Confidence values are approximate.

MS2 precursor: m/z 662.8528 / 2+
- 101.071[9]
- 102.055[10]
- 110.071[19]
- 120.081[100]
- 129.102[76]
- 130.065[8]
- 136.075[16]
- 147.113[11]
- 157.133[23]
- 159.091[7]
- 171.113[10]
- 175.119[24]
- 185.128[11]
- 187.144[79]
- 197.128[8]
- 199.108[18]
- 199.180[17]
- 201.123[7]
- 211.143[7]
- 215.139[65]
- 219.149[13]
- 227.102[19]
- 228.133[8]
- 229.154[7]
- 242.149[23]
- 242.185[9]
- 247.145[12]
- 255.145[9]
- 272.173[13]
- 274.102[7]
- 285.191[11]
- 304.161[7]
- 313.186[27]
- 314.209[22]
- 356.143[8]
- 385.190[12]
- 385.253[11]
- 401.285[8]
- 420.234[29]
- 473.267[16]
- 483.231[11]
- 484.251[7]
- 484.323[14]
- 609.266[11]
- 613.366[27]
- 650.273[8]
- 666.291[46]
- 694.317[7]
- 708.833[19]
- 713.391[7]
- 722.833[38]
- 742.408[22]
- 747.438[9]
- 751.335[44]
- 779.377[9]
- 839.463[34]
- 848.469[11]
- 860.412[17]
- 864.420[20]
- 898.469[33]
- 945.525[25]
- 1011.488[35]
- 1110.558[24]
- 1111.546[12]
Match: TIVFLGFNEER
Confidence: 90%
Modified residues: none; Formula: C61H93N15O18; Precursor error: +6.6 ppm; Backbone bonds with an ion: 7 of 10; Measured neutral mass: 1323.691 Da; Order taken from the database: T1-I2, F7-E9
Matched peaks:
- 120.081: F immonium
- 187.144: a2
- 215.139: b2
- 751.335: y6
- 1011.488: y8
- 613.366: b6-H2O
- 1110.558: y9
- 175.119: y1
- 314.209: b3
- 864.420: y7
- 102.055: E immonium
- 197.128: b2-H2O
- 694.317: y5
- 304.161: y2

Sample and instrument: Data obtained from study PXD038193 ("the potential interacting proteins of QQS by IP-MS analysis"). The sample was prepared from Arabidopsis thaliana. Protease used: trypsin. Tandem mass spectra were obtained on LTQ by means of HCD fragmentation.